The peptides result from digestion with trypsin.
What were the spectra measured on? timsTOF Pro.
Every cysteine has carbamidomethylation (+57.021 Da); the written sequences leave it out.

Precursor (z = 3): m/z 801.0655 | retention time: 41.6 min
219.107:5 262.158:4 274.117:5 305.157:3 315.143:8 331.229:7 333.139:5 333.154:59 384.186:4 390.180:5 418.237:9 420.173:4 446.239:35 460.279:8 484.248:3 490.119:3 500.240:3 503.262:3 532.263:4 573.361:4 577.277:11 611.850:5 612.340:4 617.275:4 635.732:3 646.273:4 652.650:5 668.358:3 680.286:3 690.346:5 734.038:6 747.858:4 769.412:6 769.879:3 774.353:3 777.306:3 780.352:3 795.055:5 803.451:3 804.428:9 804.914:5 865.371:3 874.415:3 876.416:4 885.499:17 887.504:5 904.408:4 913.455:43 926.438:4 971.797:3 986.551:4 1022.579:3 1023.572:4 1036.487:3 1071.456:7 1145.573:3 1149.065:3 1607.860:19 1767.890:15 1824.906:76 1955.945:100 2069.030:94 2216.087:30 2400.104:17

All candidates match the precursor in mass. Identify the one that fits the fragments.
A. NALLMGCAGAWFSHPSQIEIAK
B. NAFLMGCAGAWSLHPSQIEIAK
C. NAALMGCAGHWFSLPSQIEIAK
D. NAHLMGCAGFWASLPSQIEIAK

Option: B; peptide: NAFLMGCAGAWSLHPSQIEIAK. Compare the matched b and y ions: 6 for A, 17 for B, 5 for C and 5 for D.

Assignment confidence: high, 99%
Peaks accounted for: 274.117 -> int WS, 305.157 -> a3, 315.143 -> b3-H2O, 331.229 -> y3, 333.154 -> b3, 446.239 -> b4, 460.279 -> y4, 503.262 -> y9-NH3++, 573.361 -> y5, 577.277 -> b5, 611.850 -> y11++, 617.275 -> b6-NH3, 668.358 -> int PSQIEI, 690.346 -> y19+++, 777.306 -> b7-NH3, 795.055 -> prec-H2O+++, 804.428 -> y15++, 865.371 -> b8, 885.499 -> y8, 1022.579 -> y9, 1607.860 -> y15, 1767.890 -> y16, 1824.906 -> y17, 1955.945 -> y18, 2069.030 -> y19, 2216.087 -> y20